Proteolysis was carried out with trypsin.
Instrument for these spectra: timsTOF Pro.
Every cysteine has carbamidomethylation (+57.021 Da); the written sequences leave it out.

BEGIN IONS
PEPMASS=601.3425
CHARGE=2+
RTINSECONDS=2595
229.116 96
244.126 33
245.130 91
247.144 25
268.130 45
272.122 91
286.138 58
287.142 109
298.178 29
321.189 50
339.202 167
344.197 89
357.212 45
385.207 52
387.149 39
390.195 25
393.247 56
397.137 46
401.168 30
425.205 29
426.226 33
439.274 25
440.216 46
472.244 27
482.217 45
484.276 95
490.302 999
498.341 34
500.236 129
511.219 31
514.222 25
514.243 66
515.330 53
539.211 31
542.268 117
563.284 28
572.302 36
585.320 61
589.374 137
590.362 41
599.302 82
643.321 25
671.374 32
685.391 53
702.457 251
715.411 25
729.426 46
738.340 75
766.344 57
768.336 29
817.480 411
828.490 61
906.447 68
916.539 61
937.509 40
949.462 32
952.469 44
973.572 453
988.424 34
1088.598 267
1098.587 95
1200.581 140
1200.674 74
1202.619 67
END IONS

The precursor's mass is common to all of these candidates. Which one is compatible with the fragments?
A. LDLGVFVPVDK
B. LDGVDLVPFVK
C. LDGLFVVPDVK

B: LDGVDLVPFVK. Matched b and y ions stand at 3 for A, 12 for B and 5 for C.

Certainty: 99%
Interpreted peaks:
- y3, 393.247
- y4, 490.302
- y5, 589.374
- y6, 702.457
- y7, 817.480
- y8, 916.539
- y9, 973.572
- y10, 1088.598
- b2, 229.116
- b3, 286.138
- b4, 385.207
- b5, 500.236
- b3-H2O, 268.130
- b5-H2O, 482.217
- a4, 357.212
- internal PF, 245.130
- internal FV, 247.144
- internal DGV, 272.122
- internal VPF, 344.197
- internal DGVD, 387.149